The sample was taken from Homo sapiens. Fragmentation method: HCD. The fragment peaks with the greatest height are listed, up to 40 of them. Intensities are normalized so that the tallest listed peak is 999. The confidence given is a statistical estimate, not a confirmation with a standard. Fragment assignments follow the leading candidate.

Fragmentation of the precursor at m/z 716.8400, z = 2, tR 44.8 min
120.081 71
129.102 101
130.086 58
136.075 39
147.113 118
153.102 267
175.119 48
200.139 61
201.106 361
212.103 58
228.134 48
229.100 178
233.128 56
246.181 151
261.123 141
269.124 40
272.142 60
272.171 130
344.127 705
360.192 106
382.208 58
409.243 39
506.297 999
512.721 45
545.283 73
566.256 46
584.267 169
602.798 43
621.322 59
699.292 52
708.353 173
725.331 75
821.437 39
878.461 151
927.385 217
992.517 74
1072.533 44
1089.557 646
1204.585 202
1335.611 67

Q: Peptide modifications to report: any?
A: None.

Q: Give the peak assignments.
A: y1 +K at 147.113, y2 +V at 246.181, y3 +Y at 409.243, y4 +P at 506.297, y5 +D at 621.322, y6 +S at 708.353, y7 +L at 821.437, y8 +G at 878.461, y10 +PN at 1089.557, y10++ at 545.283, y11 +D at 1204.585, y11++ at 602.798, y12 +M at 1335.611, b2 +PM at 229.100, b3 +D at 344.127, b7 at 725.331, b9 +SD at 927.385, y1-H2O at 129.102, y1-NH3 at 130.086, y10-NH3 at 1072.533, a2 at 201.106, int. PN at 212.103, int. PY-CO at 233.128, int. PY at 261.123, int. PNG at 269.124, int. PYV at 360.192, int. PNGL at 382.208, int. PNGLSD at 584.267, immonium Y at 136.075

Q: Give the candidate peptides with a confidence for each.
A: PMDPNGLSDPYVK
Assignment confidence: high, 99%

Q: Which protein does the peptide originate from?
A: Protein kinase C alpha type (PRKCA, P17252), residues 185 to 197; it is shared, with other genes numbering 2.